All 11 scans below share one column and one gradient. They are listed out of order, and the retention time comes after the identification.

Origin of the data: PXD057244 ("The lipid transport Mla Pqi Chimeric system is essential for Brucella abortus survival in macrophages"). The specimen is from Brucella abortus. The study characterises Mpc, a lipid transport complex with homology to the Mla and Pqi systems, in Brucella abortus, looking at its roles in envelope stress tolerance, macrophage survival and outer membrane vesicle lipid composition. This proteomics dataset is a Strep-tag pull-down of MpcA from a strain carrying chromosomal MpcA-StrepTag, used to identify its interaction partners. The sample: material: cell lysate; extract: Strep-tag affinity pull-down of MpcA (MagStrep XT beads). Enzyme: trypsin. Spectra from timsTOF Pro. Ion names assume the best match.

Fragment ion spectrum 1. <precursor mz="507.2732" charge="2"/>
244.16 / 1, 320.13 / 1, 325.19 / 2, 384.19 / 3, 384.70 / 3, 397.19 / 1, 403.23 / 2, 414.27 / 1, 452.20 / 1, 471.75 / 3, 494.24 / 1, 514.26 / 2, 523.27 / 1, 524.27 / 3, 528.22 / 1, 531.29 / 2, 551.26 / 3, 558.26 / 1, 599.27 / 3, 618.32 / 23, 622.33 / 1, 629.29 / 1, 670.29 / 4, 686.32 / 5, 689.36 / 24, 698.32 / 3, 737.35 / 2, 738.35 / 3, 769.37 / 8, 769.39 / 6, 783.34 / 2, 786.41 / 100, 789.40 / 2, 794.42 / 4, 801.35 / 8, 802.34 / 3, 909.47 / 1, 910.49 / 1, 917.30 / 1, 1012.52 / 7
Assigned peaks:
403.23	y3 +VER
531.29	y4 +Q
618.32	y5 +S
689.36	y6 +A
786.41	y7 +P
325.19	b3 +NLP
514.26	y4-NH3
769.39	y7-NH3
384.70	y7-H2O^2
384.19	int PASQ
Sequences that fit:
1) NLPASQVER (secure)
Elution time: 14.5 minutes

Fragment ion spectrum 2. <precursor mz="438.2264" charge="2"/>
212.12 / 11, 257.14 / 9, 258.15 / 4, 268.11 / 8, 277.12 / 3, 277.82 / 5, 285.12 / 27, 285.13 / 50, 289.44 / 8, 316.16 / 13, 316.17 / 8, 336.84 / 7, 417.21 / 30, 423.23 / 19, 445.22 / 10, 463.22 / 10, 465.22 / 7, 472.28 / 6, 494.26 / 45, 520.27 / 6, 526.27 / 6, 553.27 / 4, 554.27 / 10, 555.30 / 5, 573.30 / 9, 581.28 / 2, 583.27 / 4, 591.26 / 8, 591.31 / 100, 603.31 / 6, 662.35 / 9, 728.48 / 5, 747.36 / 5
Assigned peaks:
423.23	y3 +FEK
494.26	y4 +A
591.31	y5 +P
285.13	b2 +FH
258.15	y2-H2O
573.30	y5-H2O
257.14	a2
Sequences that fit:
1) FHPAFEK (probable)
Elution time: 17.1 minutes

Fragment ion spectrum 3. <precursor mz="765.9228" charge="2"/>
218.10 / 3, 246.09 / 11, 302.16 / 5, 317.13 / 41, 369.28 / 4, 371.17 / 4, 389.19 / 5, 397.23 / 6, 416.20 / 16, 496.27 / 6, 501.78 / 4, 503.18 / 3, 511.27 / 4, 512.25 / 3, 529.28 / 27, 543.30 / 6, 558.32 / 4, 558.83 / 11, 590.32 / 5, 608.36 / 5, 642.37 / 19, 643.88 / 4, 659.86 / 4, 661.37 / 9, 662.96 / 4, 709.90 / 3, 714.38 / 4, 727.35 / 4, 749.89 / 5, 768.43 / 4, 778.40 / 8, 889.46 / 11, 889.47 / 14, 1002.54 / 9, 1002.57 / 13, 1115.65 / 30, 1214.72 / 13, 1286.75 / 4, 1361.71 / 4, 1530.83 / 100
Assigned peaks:
590.32	y5
661.37	y6 +A
889.47	y8 +LD
1002.57	y9 +I
501.78	y9^2
1115.65	y10 +L
558.32	y10^2
1214.72	y11 +V
246.09	b2 +NM
317.13	b3 +A
416.20	b4 +V
529.28	b5 +L
642.37	b6 +I
511.27	b5-H2O
512.25	b5-NH3
218.10	a2
1530.83	prec
Sequences that fit:
1) NMAVLILDATGKER (secure)
Elution time: 39.4 minutes

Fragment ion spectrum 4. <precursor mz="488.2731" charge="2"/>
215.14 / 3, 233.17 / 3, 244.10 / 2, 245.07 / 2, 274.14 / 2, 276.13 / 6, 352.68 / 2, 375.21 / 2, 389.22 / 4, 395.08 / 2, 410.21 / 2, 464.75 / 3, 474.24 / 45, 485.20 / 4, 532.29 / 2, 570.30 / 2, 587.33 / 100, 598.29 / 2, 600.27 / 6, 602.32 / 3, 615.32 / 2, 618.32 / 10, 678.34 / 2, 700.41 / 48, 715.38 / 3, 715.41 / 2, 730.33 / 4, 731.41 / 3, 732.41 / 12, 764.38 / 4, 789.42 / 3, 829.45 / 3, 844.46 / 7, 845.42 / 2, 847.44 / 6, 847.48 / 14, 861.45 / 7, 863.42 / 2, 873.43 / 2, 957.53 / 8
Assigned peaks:
474.24	y4
587.33	y5 +I
700.41	y6 +L
847.48	y7 +F
276.13	b3 +GAF
389.22	b4 +L
570.30	y5-NH3
Sequences that fit:
1) GAFLINNAR (secure)
Elution time: 26.7 minutes

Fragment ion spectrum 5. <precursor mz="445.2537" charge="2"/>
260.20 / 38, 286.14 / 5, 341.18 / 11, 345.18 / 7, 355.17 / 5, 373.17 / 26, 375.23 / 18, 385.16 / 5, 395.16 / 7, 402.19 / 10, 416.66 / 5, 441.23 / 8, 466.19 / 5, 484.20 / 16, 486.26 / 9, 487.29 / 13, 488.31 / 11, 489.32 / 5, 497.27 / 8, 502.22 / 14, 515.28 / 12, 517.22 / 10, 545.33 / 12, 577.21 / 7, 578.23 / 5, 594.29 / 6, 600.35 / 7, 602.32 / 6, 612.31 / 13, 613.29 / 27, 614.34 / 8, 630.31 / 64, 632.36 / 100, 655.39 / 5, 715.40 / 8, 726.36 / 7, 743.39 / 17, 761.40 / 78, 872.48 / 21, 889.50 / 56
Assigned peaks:
260.20	y2 +LK
375.23	y3 +D
488.31	y4 +I
545.33	y5 +G
632.36	y6 +S
761.40	y7 +E
345.18	b3 +KES
402.19	b4 +G
515.28	b5 +I
630.31	b6 +D
743.39	b7 +L
614.34	y6-H2O
497.27	b5-H2O
613.29	b6-NH3
726.36	b7-NH3
487.29	a5
602.32	a6
715.40	a7
889.50	prec
286.14	int GID
373.17	int SGID
Sequences that fit:
1) KESGIDLK (secure)
Elution time: 12.0 minutes

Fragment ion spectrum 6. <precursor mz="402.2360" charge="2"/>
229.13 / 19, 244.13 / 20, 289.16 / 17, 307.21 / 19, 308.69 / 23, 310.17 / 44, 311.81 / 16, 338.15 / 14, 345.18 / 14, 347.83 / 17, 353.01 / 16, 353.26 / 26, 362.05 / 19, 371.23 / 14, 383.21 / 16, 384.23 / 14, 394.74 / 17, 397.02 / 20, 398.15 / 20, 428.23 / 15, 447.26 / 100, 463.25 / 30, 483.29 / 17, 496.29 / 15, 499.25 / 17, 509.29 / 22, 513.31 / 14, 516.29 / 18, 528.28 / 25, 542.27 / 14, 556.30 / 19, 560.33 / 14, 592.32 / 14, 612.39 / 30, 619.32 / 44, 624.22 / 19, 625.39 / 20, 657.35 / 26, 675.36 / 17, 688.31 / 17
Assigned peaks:
447.26	y4
560.33	y5 +I
244.13	b2 +DK
556.30	b5 +IQA
657.35	b6 +T
Sequences that fit:
1) DKIQATK (probable)
Elution time: 1.8 minutes

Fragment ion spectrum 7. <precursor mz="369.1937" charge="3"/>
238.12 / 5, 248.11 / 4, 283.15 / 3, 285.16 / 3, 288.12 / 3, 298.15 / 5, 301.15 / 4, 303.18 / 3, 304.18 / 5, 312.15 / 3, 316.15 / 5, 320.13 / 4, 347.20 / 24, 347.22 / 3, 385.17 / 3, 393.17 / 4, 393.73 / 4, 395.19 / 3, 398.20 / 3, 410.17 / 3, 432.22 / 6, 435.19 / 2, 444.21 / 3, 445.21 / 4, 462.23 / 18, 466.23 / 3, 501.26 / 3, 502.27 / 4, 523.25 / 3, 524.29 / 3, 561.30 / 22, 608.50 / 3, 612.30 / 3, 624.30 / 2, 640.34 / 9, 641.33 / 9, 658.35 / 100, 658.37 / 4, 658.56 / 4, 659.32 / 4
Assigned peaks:
347.20	y3 +TAR
462.23	y4 +D
561.30	y5 +V
658.35	y6 +P
393.73	y7^2 +K
320.13	b3 +FDG
466.23	b9^2
444.21	y4-H2O
445.21	y4-NH3
640.34	y6-H2O
641.33	y6-NH3
316.15	int VDT
Sequences that fit:
1) FDGKPVDTAR (secure)
Elution time: 11.9 minutes

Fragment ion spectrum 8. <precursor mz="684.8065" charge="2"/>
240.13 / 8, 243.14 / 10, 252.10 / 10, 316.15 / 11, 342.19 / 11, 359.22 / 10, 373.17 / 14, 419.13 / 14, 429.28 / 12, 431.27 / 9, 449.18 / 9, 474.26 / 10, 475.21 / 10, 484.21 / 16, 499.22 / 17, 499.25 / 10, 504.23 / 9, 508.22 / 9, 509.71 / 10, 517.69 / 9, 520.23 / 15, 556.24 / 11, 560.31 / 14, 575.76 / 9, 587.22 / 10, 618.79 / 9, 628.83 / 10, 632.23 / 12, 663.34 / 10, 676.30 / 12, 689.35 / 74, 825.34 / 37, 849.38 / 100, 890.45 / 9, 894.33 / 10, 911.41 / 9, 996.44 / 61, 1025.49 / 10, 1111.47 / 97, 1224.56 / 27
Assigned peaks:
431.27	y4
560.31	y5 +E
689.35	y6 +E
849.38	y7 +C(+57.02)
996.44	y8 +F
1111.47	y9 +D
556.24	y9^2
1224.56	y10 +I
373.17	b4
520.23	b5 +F
240.13	b3-H2O
676.30	prec-NH3^2
316.15	int SID
419.13	int C(+57.02)EE
Sequences that fit:
1) GSIDFC(+57.02)EENVAK (secure)
Elution time: 25.9 minutes

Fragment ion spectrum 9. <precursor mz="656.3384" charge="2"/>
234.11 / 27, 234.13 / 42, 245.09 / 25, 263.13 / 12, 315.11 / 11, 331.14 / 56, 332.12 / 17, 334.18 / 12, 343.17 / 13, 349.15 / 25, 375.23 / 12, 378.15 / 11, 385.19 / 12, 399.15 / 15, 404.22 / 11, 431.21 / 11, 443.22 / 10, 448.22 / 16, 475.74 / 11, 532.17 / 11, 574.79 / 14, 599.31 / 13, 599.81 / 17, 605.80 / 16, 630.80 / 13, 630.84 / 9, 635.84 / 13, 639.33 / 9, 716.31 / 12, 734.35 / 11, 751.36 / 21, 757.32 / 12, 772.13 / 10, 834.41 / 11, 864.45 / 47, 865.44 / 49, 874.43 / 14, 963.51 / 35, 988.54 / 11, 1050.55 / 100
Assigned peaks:
375.23	y3 +VEK
751.36	y6 +NDF
864.45	y7 +L
963.51	y8 +V
1050.55	y9 +S
599.31	y10^2 +F
349.15	b3 +NFS
448.22	b4 +V
734.35	y6-NH3
245.09	b2-NH3
331.14	b3-H2O
332.12	b3-NH3
234.13	a2
334.18	int FSV
599.81	y10^2 isotope
865.44	y7 isotope
Sequences that fit:
1) NFSVLNDFVEK (probable)
Elution time: 43.1 minutes

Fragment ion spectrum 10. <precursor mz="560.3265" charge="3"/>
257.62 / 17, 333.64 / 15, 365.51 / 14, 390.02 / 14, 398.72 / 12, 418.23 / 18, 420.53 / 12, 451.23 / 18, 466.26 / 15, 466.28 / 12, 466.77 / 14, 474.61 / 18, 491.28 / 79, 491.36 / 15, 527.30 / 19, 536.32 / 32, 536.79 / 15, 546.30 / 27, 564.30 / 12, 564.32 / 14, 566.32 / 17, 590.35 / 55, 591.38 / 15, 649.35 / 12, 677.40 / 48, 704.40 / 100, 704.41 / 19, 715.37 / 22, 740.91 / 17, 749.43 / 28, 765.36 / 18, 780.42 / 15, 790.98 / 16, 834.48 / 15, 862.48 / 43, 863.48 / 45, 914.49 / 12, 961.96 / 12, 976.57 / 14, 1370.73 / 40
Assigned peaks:
491.28	y4
590.35	y5 +V
704.40	y6 +N
466.26	y8^2 +NI
740.91	y13^2
527.30	y14^3 +V
451.23	b4
564.32	b5 +L
677.40	b6 +L
862.48	b8 +AN
914.49	y8-NH3
546.30	b5-H2O
536.79	b10-NH3^2
536.32	a5
834.48	a8
863.48	b8 isotope
Sequences that fit:
1) VVDHLLANINVTDKK (probable)
Elution time: 29.7 minutes

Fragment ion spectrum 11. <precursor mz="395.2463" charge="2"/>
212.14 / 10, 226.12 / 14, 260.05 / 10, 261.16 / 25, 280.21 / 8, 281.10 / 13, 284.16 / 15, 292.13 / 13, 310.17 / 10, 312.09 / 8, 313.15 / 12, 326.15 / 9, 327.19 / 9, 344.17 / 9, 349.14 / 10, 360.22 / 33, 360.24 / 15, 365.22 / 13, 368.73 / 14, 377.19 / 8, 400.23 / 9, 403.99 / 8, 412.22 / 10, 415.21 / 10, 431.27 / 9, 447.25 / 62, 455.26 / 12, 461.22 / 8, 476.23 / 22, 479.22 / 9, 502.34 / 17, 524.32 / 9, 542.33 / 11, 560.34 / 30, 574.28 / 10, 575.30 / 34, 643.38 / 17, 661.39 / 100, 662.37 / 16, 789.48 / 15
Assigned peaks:
261.16	y3 +GGK
360.22	y4 +V
447.25	y5 +S
560.34	y6 +L
661.39	y7 +T
643.38	b7
542.33	y6-H2O
212.14	b2-H2O
789.48	prec
Sequences that fit:
1) KTLSVGGK (secure)
Elution time: 1.5 minutes